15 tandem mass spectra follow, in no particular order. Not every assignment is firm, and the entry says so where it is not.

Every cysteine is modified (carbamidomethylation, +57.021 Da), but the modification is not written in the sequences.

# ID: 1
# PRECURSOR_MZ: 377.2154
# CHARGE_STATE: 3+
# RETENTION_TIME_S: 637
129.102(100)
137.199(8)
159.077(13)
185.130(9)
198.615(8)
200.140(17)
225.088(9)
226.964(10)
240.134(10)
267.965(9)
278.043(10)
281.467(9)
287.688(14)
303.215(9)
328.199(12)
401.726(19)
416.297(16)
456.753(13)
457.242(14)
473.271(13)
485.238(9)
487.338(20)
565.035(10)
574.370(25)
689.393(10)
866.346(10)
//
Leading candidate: no reliable match
Neutral mass: 1128.624 Da

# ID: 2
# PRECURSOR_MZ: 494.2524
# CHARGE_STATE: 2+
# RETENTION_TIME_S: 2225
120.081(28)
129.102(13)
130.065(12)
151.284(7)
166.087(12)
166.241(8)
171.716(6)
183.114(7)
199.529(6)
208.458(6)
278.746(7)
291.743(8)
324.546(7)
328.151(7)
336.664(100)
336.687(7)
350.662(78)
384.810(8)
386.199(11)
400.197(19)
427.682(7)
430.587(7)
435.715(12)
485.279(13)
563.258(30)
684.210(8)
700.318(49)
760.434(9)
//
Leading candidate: DRQYHVAV, 0.75
Neutral mass: 986.490 Da
Fragment ions: b3 (400.197) | b4 (563.258) | b5 (700.318) | b5^2+ (350.662) | b7^2+ (435.715)

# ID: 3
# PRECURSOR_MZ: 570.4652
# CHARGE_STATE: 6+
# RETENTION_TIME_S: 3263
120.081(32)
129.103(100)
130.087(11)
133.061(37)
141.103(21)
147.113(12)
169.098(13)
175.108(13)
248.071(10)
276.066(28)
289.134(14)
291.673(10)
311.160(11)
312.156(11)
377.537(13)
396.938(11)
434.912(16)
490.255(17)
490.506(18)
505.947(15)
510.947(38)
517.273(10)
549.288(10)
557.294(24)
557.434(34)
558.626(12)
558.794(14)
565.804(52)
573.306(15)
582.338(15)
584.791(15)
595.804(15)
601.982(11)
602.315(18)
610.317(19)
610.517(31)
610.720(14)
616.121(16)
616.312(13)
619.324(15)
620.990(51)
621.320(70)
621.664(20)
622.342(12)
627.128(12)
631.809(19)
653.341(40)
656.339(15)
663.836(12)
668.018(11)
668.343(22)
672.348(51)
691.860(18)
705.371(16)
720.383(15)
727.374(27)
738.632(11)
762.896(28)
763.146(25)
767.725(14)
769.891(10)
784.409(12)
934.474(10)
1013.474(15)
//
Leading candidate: no peptide assigned
Neutral mass: 3416.748 Da

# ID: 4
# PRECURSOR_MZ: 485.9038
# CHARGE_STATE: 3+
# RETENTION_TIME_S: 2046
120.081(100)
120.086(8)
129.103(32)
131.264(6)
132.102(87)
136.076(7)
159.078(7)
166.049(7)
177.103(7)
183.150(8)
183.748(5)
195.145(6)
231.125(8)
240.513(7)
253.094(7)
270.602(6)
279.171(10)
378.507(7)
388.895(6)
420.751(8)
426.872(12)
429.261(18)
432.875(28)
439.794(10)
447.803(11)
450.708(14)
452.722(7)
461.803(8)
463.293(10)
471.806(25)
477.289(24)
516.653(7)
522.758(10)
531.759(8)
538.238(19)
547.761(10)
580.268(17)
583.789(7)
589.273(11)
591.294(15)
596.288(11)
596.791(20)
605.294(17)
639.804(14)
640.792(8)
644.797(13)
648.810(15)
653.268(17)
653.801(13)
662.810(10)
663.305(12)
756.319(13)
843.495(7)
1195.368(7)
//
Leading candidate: DHREDKHTTGFL, 0.90
PTMs: none; Theoretical neutral mass: 1454.6902 Da; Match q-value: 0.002; Neutral mass: 1454.690 Da
Fragment ions: y1 (132.102) | y2 (279.171) | b2 (253.094) | b4 (538.238) | b5 (653.268) | b10^2+ (589.273) | b11^2+ (662.810) | b7-H2O^2+ (450.708) | b10-H2O^2+ (580.268) | b11-H2O^2+ (653.801) | imm. F (120.081)

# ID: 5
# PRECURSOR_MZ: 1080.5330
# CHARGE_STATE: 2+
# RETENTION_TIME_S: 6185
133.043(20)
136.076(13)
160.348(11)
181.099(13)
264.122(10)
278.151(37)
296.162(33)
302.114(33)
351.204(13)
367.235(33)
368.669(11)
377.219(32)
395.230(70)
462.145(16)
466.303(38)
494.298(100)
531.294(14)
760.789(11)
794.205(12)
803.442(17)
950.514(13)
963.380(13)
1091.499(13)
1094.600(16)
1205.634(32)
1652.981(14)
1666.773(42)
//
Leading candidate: no peptide assigned
Neutral mass: 2159.051 Da

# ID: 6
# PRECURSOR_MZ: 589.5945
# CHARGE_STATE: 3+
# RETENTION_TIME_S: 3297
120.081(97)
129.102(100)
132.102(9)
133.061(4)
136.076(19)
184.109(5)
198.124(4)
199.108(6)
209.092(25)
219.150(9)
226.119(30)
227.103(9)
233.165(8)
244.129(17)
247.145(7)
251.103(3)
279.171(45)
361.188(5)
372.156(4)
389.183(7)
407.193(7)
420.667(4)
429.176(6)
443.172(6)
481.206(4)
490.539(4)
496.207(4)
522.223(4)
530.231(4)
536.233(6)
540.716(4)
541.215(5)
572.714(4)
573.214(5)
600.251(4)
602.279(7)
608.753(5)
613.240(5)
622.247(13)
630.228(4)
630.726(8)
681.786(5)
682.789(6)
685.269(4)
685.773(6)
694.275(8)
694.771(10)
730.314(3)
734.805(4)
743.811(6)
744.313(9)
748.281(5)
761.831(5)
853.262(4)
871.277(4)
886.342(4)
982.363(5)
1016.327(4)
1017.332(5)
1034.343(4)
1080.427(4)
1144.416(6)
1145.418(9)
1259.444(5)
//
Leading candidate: unknown
Neutral mass: 1765.762 Da

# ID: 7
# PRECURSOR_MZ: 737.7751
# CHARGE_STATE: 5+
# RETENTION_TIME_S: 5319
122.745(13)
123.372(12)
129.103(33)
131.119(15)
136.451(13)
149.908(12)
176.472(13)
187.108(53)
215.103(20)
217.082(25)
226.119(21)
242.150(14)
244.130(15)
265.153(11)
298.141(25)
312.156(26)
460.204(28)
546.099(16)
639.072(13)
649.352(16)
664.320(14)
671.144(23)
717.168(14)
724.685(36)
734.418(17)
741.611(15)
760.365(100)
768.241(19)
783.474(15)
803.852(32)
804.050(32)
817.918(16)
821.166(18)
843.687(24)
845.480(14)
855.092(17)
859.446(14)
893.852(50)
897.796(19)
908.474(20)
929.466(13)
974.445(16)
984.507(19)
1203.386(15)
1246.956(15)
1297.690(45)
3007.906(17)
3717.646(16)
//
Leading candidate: unidentified
Neutral mass: 3683.839 Da

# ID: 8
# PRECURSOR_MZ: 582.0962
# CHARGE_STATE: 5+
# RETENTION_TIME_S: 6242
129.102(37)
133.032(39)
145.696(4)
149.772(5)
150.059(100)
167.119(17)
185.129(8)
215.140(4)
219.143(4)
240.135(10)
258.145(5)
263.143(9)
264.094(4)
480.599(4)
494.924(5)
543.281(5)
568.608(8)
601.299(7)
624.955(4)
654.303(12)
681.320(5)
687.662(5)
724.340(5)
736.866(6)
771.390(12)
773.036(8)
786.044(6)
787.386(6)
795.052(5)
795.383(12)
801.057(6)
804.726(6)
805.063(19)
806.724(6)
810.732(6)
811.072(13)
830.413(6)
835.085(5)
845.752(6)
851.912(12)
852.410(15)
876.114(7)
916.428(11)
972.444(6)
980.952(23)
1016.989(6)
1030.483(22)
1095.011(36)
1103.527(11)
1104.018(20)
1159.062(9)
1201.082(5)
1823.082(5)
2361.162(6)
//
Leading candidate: none found
Neutral mass: 2905.445 Da

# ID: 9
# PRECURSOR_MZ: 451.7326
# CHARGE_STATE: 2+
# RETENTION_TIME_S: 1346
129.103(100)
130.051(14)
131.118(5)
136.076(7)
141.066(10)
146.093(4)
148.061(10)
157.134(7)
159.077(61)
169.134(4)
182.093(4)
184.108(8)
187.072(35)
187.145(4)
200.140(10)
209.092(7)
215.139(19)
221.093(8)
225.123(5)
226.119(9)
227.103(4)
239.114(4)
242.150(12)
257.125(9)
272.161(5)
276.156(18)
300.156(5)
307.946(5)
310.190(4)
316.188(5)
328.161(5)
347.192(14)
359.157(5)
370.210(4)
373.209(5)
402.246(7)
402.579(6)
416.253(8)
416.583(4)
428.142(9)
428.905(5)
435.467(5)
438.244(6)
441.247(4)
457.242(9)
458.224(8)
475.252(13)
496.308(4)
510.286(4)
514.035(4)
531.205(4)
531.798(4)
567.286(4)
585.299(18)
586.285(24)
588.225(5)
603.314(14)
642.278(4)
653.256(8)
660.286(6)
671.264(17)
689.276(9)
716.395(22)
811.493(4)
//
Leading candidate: DALQQAKE, 0.98
PTMs: none; Theoretical neutral mass: 901.4505 Da; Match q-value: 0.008; Neutral mass: 901.451 Da
Fragment ions: y1 (148.061) | y2 (276.156) | y3 (347.192) | y4 (475.252) | y5 (603.314) | y6 (716.395) | b2 (187.072) | b3 (300.156) | y1-H2O (130.051) | y4-H2O (457.242) | y4-NH3 (458.224) | y5-H2O (585.299) | y5-NH3 (586.285) | a2 (159.077) | a3 (272.161) | AK internal (200.140) | LQ internal (242.150) | QQ internal (257.125) | QQA internal (328.161) | LQQ internal (370.210) | ALQQ internal (441.247)

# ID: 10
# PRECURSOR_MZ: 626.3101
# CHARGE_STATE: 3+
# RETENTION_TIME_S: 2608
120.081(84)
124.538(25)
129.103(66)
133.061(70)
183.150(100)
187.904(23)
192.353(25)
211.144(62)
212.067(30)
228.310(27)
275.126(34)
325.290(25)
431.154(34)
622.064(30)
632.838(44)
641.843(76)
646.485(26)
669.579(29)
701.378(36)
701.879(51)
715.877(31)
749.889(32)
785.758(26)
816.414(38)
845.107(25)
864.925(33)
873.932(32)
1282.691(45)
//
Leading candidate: PLTQEKRLDSNFSNNN, 0.60
Neutral mass: 1875.908 Da
Fragment ions: y1 (133.061) | b2 (211.144) | b11 (1282.691) | b11^2+ (641.843) | y4-NH3 (431.154) | b11-H2O^2+ (632.838) | b13-H2O^2+ (749.889) | a2 (183.150) | imm. F (120.081)

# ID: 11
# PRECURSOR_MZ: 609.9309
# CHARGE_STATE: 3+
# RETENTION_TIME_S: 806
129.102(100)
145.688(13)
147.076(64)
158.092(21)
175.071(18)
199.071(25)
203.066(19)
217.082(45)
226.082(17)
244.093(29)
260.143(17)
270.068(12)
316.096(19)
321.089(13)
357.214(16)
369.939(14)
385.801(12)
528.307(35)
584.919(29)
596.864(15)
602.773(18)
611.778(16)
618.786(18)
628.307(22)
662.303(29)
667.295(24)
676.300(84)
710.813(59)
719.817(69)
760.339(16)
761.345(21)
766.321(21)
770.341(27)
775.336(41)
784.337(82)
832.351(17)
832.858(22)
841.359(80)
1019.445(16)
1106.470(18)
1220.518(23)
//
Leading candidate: DSMKSSQRSQSESENAG, 0.90
PTMs: none; Theoretical neutral mass: 1826.7701 Da; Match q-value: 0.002; Neutral mass: 1826.771 Da
Fragment ions: y2 (147.076) | b2 (203.066) | b11^2+ (611.778) | b12^2+ (676.300) | b13^2+ (719.817) | b14^2+ (784.337) | b15^2+ (841.359) | y3-NH3 (244.093) | b3-H2O (316.096) | b11-H2O^2+ (602.773) | b12-H2O^2+ (667.295) | b13-H2O^2+ (710.813) | b14-H2O^2+ (775.336) | b15-H2O^2+ (832.351) | a2 (175.071) | SE-H2O internal (199.071) | SE internal (217.082) | MK internal (260.143) | b15-H2O^2+ iso1 (832.858)

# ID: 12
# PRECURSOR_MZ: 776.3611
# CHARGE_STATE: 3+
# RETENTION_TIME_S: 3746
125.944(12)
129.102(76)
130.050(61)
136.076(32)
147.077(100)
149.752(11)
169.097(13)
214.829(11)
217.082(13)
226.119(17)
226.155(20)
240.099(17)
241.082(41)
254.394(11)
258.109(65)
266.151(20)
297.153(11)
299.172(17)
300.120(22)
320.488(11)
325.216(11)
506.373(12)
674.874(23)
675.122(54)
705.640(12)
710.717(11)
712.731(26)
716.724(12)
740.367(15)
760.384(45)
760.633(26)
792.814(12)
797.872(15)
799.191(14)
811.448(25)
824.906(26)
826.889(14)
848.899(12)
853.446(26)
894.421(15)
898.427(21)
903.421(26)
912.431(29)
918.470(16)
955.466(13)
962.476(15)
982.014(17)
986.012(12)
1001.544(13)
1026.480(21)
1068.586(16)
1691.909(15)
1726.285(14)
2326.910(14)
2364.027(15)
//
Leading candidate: DTTTDPKYFTSTVHTQVEEQ, 0.90
PTMs: none; Theoretical neutral mass: 2326.0601 Da; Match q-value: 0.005; Neutral mass: 2326.061 Da
Fragment ions: y1 (147.077) | b2 (217.082) | b14^2+ (797.872) | b16^2+ (912.431) | b18^2+ (1026.480) | y1-NH3 (130.050) | y2-H2O (258.109) | b3-H2O (300.120) | b16-H2O^2+ (903.421) | imm. Y (136.076)

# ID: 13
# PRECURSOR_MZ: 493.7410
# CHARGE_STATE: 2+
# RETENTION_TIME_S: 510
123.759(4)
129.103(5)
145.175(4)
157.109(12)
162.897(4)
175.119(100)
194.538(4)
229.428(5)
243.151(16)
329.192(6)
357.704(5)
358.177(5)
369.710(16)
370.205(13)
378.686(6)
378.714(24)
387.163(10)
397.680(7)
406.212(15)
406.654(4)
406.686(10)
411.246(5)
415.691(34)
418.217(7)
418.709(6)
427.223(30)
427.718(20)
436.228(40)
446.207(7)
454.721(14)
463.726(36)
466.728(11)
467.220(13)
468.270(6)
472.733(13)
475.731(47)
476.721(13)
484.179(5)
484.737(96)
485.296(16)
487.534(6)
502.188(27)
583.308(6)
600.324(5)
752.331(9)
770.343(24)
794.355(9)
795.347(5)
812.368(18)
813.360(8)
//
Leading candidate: DDRDGPRR, 0.90
PTMs: none; Theoretical neutral mass: 985.4690 Da; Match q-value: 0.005; Neutral mass: 985.467 Da
Fragment ions: y1 (175.119) | y4 (485.296) | y4^2+ (243.151) | y5 (600.324) | y6^2+ (378.714) | y7^2+ (436.228) | b3 (387.163) | b4 (502.188) | b7 (812.368) | b7^2+ (406.686) | y1-H2O (157.109) | y3-NH3 (411.246) | y4-NH3 (468.270) | y6-H2O^2+ (369.710) | y6-NH3^2+ (370.205) | y7-H2O^2+ (427.223) | y7-NH3^2+ (427.718) | b4-H2O (484.179) | b7-H2O (794.355) | b7-NH3 (795.347) | b7-H2O^2+ (397.680) | prec-H2O^2+ (484.737)

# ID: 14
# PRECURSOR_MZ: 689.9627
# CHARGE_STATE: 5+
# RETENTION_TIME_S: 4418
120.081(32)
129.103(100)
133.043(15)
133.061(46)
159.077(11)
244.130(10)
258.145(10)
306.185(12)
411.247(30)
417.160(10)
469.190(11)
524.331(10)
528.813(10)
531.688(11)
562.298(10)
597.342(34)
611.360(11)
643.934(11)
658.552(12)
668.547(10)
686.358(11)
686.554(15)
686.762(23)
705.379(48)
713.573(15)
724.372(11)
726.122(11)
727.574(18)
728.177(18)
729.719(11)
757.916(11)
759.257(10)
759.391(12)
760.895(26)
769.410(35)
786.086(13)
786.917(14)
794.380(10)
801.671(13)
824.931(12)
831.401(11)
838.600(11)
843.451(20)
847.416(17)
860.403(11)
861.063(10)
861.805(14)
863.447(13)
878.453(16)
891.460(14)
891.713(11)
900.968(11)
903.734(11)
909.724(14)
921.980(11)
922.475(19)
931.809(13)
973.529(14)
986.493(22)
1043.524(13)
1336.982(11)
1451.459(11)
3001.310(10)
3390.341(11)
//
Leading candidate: no confident match
Neutral mass: 3444.777 Da

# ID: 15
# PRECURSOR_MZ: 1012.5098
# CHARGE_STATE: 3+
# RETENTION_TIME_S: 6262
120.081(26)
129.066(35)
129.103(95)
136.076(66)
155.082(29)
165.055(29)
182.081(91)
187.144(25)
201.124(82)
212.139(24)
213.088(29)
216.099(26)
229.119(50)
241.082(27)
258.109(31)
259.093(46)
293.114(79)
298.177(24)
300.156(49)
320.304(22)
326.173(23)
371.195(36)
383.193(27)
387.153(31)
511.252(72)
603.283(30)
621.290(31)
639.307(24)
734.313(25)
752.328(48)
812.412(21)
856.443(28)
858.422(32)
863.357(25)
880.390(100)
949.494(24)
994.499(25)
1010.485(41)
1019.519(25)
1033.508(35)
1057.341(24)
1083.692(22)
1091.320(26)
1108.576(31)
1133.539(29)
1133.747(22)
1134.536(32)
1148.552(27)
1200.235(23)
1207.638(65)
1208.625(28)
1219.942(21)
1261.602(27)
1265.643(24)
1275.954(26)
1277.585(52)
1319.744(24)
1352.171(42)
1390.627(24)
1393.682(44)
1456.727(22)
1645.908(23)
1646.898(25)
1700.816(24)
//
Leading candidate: DETKFMQPGVEQPDLIVQARAAYNTLT, 0.90
PTMs: none; Theoretical neutral mass: 3034.5070 Da; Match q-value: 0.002; Neutral mass: 3034.508 Da
Fragment ions: y10 (1108.576) | y11 (1207.638) | y15 (1645.908) | b5 (621.290) | b6 (752.328) | b7 (880.390) | b10 (1133.539) | b12 (1390.627) | b5-H2O (603.283) | b6-H2O (734.313) | b7-NH3 (863.357) | b18-H2O^2+ (1019.519) | b25-NH3^2+ (1393.682) | PDL internal (326.173) | PGVE internal (383.193) | PGVEQ internal (511.252) | imm. F (120.081) | imm. Y (136.076) | b10 iso1 (1134.536) | y15 iso1 (1646.898)

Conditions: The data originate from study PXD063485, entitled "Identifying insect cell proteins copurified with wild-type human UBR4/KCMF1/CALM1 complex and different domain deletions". This sample is of Trichoplusia ni origin. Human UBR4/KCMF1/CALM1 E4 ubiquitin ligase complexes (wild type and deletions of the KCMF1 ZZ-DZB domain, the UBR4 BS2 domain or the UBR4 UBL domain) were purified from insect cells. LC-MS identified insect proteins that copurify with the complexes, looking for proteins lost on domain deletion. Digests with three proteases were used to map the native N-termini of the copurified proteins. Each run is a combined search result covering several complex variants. Complexes overexpressed in High Five cells, purified by HisTrap and size-exclusion chromatography; in-solution urea denaturation, DTT/IAA, digestion with trypsin, LysC or AspN (semi-specific N-terminal search); Orbitrap Exploris 480. Digestion of the proteins employed Asp-N. Mass spectrometer: Orbitrap Exploris 480. Fragmentation method: HCD.